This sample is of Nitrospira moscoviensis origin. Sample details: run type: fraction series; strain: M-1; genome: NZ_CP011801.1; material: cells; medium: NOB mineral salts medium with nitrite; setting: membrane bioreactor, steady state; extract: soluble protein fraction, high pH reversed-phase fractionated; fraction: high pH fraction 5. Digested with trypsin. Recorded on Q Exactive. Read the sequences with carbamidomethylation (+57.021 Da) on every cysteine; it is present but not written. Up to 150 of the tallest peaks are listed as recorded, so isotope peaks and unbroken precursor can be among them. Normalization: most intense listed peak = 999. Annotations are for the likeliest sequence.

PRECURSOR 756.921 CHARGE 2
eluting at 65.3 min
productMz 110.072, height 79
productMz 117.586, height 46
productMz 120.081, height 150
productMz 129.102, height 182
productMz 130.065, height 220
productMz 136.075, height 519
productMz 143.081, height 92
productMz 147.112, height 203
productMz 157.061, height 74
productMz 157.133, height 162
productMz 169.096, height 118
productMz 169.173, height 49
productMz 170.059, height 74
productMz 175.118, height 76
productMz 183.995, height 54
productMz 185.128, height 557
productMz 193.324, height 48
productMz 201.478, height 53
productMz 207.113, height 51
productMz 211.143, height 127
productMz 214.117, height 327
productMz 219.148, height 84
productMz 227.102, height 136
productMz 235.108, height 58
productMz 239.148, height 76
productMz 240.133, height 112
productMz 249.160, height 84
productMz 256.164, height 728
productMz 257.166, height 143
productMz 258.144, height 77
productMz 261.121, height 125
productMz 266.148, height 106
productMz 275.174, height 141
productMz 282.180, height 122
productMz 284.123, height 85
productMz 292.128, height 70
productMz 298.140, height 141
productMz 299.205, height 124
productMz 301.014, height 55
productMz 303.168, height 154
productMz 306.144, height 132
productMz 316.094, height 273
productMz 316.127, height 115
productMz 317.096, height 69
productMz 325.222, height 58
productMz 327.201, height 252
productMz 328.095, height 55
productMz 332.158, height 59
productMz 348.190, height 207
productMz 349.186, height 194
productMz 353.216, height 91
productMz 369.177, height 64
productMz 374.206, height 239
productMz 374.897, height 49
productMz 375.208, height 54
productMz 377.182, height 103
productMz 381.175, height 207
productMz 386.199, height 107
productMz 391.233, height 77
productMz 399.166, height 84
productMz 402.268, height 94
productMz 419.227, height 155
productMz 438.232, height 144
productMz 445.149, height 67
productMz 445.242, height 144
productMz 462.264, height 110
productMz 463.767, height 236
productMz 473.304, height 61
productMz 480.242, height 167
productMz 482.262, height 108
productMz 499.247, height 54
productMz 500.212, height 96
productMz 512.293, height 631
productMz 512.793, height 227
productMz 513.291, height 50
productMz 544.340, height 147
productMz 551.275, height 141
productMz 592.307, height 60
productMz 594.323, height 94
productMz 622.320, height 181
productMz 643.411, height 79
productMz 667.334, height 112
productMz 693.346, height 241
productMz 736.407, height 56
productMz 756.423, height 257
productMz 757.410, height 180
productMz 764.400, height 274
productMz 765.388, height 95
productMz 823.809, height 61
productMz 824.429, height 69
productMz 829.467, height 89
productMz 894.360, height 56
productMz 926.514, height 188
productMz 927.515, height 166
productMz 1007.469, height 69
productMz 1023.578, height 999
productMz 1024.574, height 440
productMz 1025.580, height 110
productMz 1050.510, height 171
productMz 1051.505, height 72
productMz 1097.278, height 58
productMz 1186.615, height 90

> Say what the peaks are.
147.11 -> y1 +K | 402.27 -> y4 +AAL | 473.30 -> y5 +A | 544.34 -> y6 +A | 643.41 -> y7 +V | 829.47 -> y9 +AD | 463.77 -> y10 2+ +P | 1023.58 -> y11 +P | 512.29 -> y11 2+ | 185.13 -> b2 +LA | 256.16 -> b3 +A | 327.20 -> b4 +A | 129.10 -> y1-H2O | 157.13 -> a2 | 299.21 -> a4 | 214.12 -> AAA internal | 266.15 -> PPA internal | 284.12 -> PAD internal | 306.14 -> AAY internal | 332.16 -> AYP internal | 377.18 -> AAAY internal | 381.18 -> PPAD internal | 480.24 -> PPADV internal | 136.08 -> Imm-Y | 257.17 -> b3 isotope | 512.79 -> y11 2+ isotope | 513.29 -> y11 2+ 2nd isotope | 1024.57 -> y11 isotope | 1025.58 -> y11 2nd isotope

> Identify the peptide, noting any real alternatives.
LAAAYPPADVAAAALK, probability 0.99

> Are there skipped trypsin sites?
No missed sites.

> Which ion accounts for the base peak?
The identity of the m/z 1023.578 peak is y11: the last 11 residues (PPADVAAAALK), charge 1+.